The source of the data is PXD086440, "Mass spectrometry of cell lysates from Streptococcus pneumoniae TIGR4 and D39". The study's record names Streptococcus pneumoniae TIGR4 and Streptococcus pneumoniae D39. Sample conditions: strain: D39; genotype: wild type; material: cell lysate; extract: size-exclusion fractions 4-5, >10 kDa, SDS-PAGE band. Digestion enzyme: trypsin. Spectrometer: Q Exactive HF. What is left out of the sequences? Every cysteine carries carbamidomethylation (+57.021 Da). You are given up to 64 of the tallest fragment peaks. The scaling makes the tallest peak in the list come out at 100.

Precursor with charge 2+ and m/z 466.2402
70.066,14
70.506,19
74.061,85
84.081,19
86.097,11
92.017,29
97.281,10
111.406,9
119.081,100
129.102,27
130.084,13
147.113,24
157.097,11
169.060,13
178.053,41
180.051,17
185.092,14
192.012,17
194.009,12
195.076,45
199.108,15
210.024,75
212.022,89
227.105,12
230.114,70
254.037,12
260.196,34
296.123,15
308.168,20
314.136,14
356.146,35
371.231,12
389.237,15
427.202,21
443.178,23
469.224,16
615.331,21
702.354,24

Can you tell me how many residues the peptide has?
8 residues long.

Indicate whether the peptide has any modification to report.
No modifications to list.

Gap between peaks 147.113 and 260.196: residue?
Observed difference: 113.083. Matching residue: leucine or isoleucine (L/I). Residue mass: 113.084.

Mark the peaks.
74.06,a1
230.11,b2
260.20,y2
129.10,y1-H2O
702.35,y6
147.11,y1
615.33,y5
308.17,y5^2+
84.08,imm. K-NH3
469.22,internal PEEL
389.24,y3
70.07,imm. P
130.08,y1-NH3
371.23,y3-H2O
86.10,imm. L/I

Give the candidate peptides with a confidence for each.
TQSPEELK
Est. probability: 99%
Runners-up: none

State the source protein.
Queuine tRNA-ribosyltransferase (tgt, Q04IB3, Streptococcus pneumoniae), residues 47 to 54.